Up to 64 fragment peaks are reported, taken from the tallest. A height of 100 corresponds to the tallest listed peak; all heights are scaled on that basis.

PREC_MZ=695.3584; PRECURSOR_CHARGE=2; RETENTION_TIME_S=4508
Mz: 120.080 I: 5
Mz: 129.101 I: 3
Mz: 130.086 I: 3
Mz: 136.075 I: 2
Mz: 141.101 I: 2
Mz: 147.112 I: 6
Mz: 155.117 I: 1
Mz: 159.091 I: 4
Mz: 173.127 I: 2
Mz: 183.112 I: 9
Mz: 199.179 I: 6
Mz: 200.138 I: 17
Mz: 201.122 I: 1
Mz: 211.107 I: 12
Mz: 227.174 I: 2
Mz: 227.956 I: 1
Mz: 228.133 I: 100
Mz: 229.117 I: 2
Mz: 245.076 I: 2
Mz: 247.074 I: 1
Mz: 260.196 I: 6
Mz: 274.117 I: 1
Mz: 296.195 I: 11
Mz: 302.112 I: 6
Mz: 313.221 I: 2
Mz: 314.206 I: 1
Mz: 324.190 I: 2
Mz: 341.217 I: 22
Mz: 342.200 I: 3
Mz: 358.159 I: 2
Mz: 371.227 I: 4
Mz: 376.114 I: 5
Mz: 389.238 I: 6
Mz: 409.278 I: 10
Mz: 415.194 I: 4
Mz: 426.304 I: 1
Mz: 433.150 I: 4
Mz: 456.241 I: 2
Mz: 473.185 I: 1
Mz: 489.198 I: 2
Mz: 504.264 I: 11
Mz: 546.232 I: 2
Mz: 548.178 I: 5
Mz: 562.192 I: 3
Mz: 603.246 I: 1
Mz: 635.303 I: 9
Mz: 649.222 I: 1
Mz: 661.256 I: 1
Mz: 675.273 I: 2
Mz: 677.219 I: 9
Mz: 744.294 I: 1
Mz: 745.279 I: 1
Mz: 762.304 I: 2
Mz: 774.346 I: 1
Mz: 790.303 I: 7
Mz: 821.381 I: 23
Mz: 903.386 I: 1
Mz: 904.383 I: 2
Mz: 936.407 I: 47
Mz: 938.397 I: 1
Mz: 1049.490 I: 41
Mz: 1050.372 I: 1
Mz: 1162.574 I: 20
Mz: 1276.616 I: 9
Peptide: INIIDWMDEIK (prob. 0.99)
Modified residues: none
Formula: C63H100N14O19S
Precursor mass error: +0.9 ppm
Intensity explained: 84%
Cleavages seen: 10 of 10
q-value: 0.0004
Protein: Spectrin beta chain (LOC116290061, A0A6P8HCV3)
Position in protein: 575-585
Precursor neutral mass: 1388.702 Da
Peak annotations: y1-H2O+ at 129.101, y1-NH3+ at 130.086, y1+ at 147.112, Imm-W at 159.091, II-CO internal at 199.179, a2+ at 200.138, ID-CO internal at 201.122, b2-NH3+ at 211.107, II internal at 227.174, b2+ at 228.133, ID internal at 229.117, DE internal at 245.076, MD internal at 247.074, y2+ at 260.196, DW-CO internal at 274.117, DW internal at 302.112, a3+ at 313.221, b3-NH3+ at 324.190, b3+ at 341.217, IID internal at 342.200, DEI internal at 358.159, y3-H2O+ at 371.227, MDE internal at 376.114, y3+ at 389.238, IDW internal at 415.194, DWM internal at 433.150, NIID internal at 456.241, MDEI internal at 489.198, y4+ at 504.264, IDWM internal at 546.232, DWMD internal at 548.178, WMDE internal at 562.192, y5+ at 635.303, y6+ at 821.381, y7+ at 936.407, y8+ at 1049.490, y9+ at 1162.574, y10+ at 1276.616

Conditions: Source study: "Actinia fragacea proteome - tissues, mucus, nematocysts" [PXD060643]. Sample: Actinia fragacea. The sample: extract: SDT buffer protein extract, trypsin digest. Protein digestion was performed with trypsin. The peptides were measured on Q Exactive HF.